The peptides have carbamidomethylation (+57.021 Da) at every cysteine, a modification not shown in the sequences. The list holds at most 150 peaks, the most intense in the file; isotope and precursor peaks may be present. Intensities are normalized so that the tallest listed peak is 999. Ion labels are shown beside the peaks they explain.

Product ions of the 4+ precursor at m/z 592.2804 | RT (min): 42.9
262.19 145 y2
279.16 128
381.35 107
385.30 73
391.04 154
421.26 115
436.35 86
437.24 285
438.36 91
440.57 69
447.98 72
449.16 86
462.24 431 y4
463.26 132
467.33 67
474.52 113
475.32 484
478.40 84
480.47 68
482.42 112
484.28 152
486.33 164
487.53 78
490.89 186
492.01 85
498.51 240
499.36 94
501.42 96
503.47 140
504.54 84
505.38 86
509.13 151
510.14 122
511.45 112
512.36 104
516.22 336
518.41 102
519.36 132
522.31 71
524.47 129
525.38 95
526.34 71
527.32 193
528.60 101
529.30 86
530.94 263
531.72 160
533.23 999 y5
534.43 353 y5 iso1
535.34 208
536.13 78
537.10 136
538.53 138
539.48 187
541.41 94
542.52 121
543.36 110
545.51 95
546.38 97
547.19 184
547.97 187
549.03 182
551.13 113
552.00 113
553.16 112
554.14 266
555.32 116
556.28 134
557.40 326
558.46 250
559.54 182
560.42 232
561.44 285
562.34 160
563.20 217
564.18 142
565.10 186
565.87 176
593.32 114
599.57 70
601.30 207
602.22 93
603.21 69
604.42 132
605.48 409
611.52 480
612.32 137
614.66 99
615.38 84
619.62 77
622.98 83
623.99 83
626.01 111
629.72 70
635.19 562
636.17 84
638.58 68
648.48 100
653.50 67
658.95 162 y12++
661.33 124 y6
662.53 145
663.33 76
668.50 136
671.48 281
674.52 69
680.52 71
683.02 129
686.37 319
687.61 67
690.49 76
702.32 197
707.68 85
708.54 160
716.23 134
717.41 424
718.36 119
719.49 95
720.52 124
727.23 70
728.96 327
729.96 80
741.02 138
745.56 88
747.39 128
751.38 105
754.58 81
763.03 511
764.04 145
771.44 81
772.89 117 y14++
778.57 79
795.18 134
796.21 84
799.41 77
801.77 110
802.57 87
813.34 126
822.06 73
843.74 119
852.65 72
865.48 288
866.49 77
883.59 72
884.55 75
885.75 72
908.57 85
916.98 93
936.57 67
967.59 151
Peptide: LEHTINNLDTTSENTQAAESR, carrying a sodium ion in place of a proton (+21.982 Da) at an undetermined site
Reliability: 90%

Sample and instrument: The sample: organism: Mus musculus gut microbiota; material: stool; treatment: 15N-labelled diet; mixture: labelled sample plus unlabelled day 0 reference. Digest: trypsin. MS instrument: LTQ Orbitrap Elite | fragmentation: CID. Fragment tolerance: 0.5 m/z.